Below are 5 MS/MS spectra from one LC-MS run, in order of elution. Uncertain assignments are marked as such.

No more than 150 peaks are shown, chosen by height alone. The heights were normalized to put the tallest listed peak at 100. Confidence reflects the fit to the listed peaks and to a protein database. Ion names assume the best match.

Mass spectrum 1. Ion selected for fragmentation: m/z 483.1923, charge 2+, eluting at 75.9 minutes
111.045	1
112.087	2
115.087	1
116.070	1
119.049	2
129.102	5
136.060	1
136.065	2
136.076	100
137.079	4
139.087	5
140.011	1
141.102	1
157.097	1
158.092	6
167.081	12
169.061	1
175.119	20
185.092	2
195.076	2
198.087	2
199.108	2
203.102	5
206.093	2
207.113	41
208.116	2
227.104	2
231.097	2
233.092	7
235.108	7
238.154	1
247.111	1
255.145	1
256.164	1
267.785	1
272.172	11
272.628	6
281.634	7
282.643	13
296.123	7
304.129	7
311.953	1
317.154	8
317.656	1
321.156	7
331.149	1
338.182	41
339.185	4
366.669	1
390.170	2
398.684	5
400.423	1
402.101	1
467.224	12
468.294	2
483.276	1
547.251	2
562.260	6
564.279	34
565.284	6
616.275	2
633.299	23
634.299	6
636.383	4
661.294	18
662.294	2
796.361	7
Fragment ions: 175.119 y1 | 338.182 y2 | 467.224 y3 | 564.279 y4 | 282.643 y4++ | 235.108 b2 | 158.092 y1-NH3 | 321.156 y2-NH3 | 547.251 y4-NH3 | 633.299 y5-H3PO4 | 317.154 y5-H3PO4++ | 796.361 y6-H3PO4 | 398.684 y6-H3PO4++ | 304.129 b3-H3PO4 | 207.113 a2 | 199.108 internal PE-CO | 227.104 internal PE | 112.087 imm R-NH3 | 136.076 imm Y | 137.079 imm Y isotope | 208.116 a2 isotope | 317.656 y5-H3PO4++ isotope | 339.185 y2 isotope | 565.284 y4 isotope | 634.299 y5-H3PO4 isotope
Peptide call: AYS[+79.9663]PEYR, 99%
Chemical formula: C40H57N10O16P | Calculated monoisotopic mass: 964.3692 Da | Error: +0.9 ppm | Share of listed intensity explained: 72% | Measured neutral mass: 964.370 Da

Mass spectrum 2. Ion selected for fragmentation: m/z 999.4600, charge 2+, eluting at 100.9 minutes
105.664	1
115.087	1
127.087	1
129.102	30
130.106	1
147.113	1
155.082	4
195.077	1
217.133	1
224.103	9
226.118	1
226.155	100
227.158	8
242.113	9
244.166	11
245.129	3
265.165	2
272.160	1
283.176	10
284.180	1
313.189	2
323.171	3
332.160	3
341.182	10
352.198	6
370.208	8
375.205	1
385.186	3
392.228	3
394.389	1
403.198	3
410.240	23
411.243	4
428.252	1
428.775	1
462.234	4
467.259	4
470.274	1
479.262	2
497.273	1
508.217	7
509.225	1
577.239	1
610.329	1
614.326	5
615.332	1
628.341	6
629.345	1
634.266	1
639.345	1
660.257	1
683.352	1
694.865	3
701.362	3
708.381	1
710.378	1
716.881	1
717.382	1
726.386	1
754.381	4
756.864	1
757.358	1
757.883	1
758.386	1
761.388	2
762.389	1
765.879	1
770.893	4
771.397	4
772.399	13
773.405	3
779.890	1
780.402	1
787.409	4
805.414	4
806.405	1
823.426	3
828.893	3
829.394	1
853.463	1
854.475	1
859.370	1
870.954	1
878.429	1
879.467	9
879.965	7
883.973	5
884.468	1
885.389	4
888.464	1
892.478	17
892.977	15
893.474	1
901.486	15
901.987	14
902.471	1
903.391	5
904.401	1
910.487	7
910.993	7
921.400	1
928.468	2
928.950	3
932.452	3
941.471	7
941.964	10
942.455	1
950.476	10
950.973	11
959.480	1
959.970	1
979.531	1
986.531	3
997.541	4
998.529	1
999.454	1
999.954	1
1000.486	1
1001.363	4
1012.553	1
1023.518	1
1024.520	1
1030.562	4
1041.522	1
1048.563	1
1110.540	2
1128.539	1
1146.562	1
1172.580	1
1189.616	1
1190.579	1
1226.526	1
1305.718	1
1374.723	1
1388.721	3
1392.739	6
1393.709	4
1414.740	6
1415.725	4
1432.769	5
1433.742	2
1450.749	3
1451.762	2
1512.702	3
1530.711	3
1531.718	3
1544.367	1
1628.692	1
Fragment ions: 147.113 y1 | 244.166 y2 | 508.217 y4 | 1001.363 y8 | 1226.526 y10 | 1628.692 y14 | 242.113 b3 | 370.208 b4 | 467.259 b5 | 614.326 b6 | 701.362 b7 | 772.399 b8 | 997.541 b10 | 129.102 y1-H2O | 226.155 y2-H2O | 313.189 y3-H3PO4 | 410.240 y4-H3PO4 | 577.239 y5-H3PO4 | 903.391 y8-H3PO4 | 1128.539 y10-H3PO4 | 1530.711 y14-H3PO4 | 765.879 y14-H3PO4++ | 878.429 y16-H3PO4++ | 224.103 b3-H2O | 352.198 b4-H2O | 683.352 b7-H2O | 754.381 b8-H2O | 979.531 b10-H2O | 1305.718 b13-H2O | 1392.739 b14-H3PO4 | 828.893 b16-H3PO4++ | 950.476 precursor-H3PO4++ | 999.454 precursor++ | 283.176 internal GPK | 332.160 internal PFS | 403.198 internal PFSA | 470.274 internal PKPF | 628.341 internal PKPFSA | 130.106 y1-H2O isotope | 227.158 y2-H2O isotope | 284.180 internal GPK isotope | 411.243 y4-H3PO4 isotope | 509.225 y4 isotope | 615.332 b6 isotope | 629.345 internal PKPFSA isotope | 773.405 b8 isotope | 829.394 b16-H3PO4++ isotope | 904.401 y8-H3PO4 isotope | 950.973 precursor-H3PO4++ isotope | 999.954 precursor++ isotope | 1531.718 y14-H3PO4 isotope
Peptide call: SGPKPFSAPKPQTS[+79.9663]PS[+79.9663]PK, 85% or SGPKPFSAPKPQT[+79.9663]SPS[+79.9663]PK, 15%
The site of the modification is ambiguous.
Chemical formula: C83H134N22O31P2 | Calculated monoisotopic mass: 1996.9061 Da | Error: -0.3 ppm | Share of listed intensity explained: 55% | Measured neutral mass: 1996.905 Da

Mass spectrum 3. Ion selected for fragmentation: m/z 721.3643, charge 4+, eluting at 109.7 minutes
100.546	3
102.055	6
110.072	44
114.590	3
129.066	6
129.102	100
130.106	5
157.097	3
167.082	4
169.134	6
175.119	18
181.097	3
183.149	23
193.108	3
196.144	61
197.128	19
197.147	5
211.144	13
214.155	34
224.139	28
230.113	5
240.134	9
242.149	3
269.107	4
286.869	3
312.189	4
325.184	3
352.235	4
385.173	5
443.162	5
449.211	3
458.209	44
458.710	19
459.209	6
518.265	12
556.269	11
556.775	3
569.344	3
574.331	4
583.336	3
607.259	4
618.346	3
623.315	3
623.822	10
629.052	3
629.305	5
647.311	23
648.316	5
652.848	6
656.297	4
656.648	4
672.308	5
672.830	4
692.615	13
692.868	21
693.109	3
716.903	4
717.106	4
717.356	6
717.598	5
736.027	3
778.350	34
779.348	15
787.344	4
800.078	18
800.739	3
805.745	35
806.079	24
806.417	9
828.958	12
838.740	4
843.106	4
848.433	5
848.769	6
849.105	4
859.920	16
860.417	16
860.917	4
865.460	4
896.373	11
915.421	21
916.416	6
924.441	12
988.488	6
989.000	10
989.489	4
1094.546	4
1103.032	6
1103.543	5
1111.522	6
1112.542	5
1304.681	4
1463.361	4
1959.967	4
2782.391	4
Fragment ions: 175.119 y1 | 518.265 y4 | 647.311 y5 | 778.350 y6 | 458.209 y7++ | 1111.522 y9 | 556.269 y9++ | 629.052 y21++++ | 242.149 b2 | 629.305 y5-H2O | 859.920 y15-H3PO4++ | 924.441 y16-H3PO4++ | 988.488 y17-H3PO4++ | 1103.032 y19-H3PO4++ | 224.139 b2-H2O | 352.235 b3-H2O | 214.155 a2 | 717.106 precursor-NH3++++ | 312.189 internal PLT | 102.055 imm E | 110.072 imm H | 458.710 y7++ isotope | 459.209 y7++ 2nd isotope | 556.775 y9++ isotope | 648.316 y5 isotope | 717.356 precursor-NH3++++ isotope | 779.348 y6 isotope | 860.417 y15-H3PO4++ isotope | 860.917 y15-H3PO4++ 2nd isotope | 1103.543 y19-H3PO4++ isotope
Peptide call: QIKPLTQKEPVRADS[+79.9663]PVHMEQQSR, 90%
Chemical formula: C119H201N38O41PS | Calculated monoisotopic mass: 2881.4270 Da | Error: +0.4 ppm | Share of listed intensity explained: 40% | Measured neutral mass: 2881.428 Da

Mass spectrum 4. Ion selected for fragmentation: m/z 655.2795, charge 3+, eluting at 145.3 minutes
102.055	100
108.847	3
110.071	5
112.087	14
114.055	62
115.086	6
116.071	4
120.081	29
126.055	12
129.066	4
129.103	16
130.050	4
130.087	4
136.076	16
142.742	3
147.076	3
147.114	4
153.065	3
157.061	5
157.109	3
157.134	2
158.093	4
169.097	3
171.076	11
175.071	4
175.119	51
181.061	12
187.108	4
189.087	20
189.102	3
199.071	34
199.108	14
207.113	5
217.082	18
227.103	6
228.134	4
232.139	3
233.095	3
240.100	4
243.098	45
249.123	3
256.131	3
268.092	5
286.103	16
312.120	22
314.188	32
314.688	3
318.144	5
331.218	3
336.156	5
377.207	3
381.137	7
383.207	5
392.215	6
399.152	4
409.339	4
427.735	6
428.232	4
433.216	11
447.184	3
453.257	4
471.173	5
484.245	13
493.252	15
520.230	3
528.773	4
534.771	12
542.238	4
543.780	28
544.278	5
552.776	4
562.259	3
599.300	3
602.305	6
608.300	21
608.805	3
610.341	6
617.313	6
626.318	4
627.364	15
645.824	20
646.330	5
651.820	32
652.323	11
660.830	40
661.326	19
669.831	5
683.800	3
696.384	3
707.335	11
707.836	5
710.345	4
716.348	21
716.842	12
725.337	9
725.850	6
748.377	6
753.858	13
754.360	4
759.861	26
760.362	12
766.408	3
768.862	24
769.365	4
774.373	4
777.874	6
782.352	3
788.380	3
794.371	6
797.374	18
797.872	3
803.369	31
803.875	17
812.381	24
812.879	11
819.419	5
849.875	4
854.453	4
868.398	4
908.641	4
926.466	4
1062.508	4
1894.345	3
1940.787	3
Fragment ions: 175.119 y1 | 331.218 y2 | 627.364 y5 | 314.188 y5++ | 794.371 y6 | 542.238 y9++ | 114.055 b1 | 243.098 b2 | 157.109 y1-H2O | 158.093 y1-NH3 | 610.341 y5-NH3 | 696.384 y6-H3PO4 | 392.215 y7-H3PO4++ | 854.453 y8-H3PO4 | 427.735 y8-H3PO4++ | 493.252 y9-H3PO4++ | 543.780 y10-H3PO4++ | 617.313 y11-H3PO4++ | 660.830 y12-H3PO4++ | 725.337 y13-H3PO4++ | 768.862 y14-H3PO4++ | 812.381 y15-H3PO4++ | 312.120 b3-H2O | 399.152 b4-H2O | 318.144 internal SFT-H2O | 336.156 internal SFT | 453.257 internal PAQR | 102.055 imm E | 112.087 imm R-NH3 | 120.081 imm F | 314.688 y5++ isotope | 428.232 y8-H3PO4++ isotope | 544.278 y10-H3PO4++ isotope | 661.326 y12-H3PO4++ isotope | 769.365 y14-H3PO4++ isotope | 812.879 y15-H3PO4++ isotope
Peptide call: [+42.0106]-AESSESFTMASS[+79.9663]PAQRR, 95%
Chemical formula: C76H123N24O33PS | Calculated monoisotopic mass: 1962.8143 Da | Error: +1.2 ppm | Share of listed intensity explained: 47% | Measured neutral mass: 1962.817 Da

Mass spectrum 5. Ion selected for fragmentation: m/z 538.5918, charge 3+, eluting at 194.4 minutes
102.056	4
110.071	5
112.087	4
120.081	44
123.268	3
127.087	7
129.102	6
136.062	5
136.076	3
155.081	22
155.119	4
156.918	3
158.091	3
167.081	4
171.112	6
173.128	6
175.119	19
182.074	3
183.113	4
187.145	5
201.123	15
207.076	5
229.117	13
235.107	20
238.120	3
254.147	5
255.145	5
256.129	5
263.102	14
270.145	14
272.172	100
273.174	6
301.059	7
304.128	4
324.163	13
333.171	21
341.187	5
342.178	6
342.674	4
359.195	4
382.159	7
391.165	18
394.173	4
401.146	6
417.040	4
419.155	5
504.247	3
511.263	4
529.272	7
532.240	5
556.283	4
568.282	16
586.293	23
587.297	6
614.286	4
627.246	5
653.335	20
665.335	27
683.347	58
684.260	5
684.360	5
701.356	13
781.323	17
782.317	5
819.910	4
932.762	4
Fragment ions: 175.119 y1 | 272.172 y2 | 627.246 y5 | 781.323 y7 | 391.165 y7++ | 229.117 b2 | 158.091 y1-NH3 | 255.145 y2-NH3 | 529.272 y5-H3PO4 | 586.293 y6-H3PO4 | 683.347 y7-H3PO4 | 342.178 y7-H3PO4++ | 382.159 y7-H2O++ | 532.240 b5-H2O | 201.123 a2 | 127.087 internal PG-CO | 155.081 internal PG | 171.112 internal AV | 235.107 internal FS | 238.120 internal PGT-H2O | 254.147 internal VPG | 256.129 internal PGT | 263.102 internal DF | 112.087 imm R-NH3 | 120.081 imm F | 273.174 y2 isotope | 587.297 y6-H3PO4 isotope
Peptide call: IDFSSIAVPGTSS[+79.9663]PR, 80% or IDFSSIAVPGTS[+79.9663]SPR, 10% or IDFSSIAVPGT[+79.9663]SSPR, 5%
The site of the modification is ambiguous.
Measured neutral mass: 1612.754 Da

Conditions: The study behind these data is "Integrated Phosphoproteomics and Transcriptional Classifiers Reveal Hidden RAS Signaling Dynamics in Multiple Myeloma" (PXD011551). Species: Homo sapiens. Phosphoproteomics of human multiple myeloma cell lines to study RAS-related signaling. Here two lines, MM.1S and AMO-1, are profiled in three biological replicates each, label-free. The digest was prepared with trypsin. Acquisition: HCD on Q Exactive Plus.